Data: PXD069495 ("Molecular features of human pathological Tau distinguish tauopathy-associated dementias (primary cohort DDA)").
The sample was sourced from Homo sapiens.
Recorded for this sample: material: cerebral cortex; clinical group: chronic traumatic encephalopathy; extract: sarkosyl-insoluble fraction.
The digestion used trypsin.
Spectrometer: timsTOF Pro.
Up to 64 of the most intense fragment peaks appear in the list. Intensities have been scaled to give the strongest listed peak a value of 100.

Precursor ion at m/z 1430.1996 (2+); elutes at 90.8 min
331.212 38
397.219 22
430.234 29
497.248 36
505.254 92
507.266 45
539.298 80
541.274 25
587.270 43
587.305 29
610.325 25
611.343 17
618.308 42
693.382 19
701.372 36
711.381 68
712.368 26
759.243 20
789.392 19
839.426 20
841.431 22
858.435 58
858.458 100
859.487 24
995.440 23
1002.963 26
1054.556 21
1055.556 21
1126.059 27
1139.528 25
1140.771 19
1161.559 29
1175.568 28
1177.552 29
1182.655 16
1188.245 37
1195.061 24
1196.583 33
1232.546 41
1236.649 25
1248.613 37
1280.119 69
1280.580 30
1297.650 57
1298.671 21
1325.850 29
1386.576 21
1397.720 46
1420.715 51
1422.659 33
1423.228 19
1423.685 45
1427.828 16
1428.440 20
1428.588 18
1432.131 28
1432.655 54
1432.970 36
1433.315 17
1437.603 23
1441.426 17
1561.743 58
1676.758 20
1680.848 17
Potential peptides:
1) WLPAAATFPVQDPASGAALGM(ox)VADC(pam)GVR at M+1 [85%]
PTMs: oxidation on M21 and propionamide on C25
Chemical formula: C126H196N34O38S2
Theoretical neutral mass: 2857.3891 Da
Matched intensity: 37%
Bond coverage: 12 of 27
Measured neutral mass: 2858.385 Da (M+1 peak)
Fragment annotation:
b8 858.458
y4 505.254
b5 539.298
y26^2+ 1280.119
b7 711.381
y16 1561.743
b12 1297.650
prec-18^2+ 1420.715
y3 331.212
y11-17 1161.559
b6 610.325
b3 397.219
b10 13C 1055.556
b10 1054.556
y17 1676.758
b7-18 693.382
b17 1680.848